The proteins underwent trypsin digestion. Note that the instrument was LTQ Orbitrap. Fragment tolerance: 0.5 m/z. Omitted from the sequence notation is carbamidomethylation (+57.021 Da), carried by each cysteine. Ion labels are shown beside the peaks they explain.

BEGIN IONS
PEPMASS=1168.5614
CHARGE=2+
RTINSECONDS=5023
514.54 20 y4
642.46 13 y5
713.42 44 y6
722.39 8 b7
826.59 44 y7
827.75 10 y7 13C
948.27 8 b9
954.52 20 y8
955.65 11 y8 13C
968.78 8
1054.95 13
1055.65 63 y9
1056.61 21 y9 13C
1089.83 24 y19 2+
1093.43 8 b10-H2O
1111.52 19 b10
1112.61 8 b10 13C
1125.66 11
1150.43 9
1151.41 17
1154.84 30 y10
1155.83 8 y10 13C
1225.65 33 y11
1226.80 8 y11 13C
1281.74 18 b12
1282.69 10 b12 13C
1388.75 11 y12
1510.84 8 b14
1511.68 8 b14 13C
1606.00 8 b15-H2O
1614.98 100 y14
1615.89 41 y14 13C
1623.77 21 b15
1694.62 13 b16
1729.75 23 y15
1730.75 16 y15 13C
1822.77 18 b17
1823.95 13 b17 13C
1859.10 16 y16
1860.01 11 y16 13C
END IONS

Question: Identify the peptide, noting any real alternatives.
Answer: ASYGVEDPEYAVTQLAQTTMR[Label:13C(6)]
Posterior probability: 0.99

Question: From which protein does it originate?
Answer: Stomatin-like protein 2, mitochondrial (Stoml2, Q99JB2), residues 115 to 135.